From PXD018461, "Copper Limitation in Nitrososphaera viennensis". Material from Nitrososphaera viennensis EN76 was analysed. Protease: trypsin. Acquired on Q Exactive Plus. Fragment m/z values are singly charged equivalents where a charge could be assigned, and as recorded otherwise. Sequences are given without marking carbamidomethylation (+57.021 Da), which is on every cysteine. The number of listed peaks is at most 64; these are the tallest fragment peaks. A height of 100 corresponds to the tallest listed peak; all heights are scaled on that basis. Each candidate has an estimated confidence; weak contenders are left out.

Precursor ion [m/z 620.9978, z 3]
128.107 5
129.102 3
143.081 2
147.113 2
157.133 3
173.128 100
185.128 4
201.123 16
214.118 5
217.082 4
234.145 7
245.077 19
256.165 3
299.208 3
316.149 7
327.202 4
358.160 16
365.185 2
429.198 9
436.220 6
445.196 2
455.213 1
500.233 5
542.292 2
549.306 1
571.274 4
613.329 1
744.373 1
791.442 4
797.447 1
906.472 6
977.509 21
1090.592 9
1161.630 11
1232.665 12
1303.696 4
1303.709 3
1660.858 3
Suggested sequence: SIDELAAAIADNKIAMSK (high)
Mods: none
Formula: C79H137N21O28S
Calculated monoisotopic mass: 1859.9663 Da
Precursor neutral mass: 1859.972 Da
Peaks accounted for:
129.102	y1-18
143.081	internal AA
147.113	y1
157.133	internal LA-28
173.128	a2
185.128	internal LA
201.123	b2
214.118	internal AAA
217.082	internal DE-28
234.145	y2
245.077	internal DE
256.165	internal LAA
316.149	b3
327.202	internal LAAA
358.160	internal IDE
365.185	y3
429.198	internal DELA
436.220	y4
445.196	b4
549.306	y5
791.442	y7
906.472	y8
977.509	y9
1090.592	y10
1161.630	y11
1232.665	y12
1303.709	y13
1660.858	y16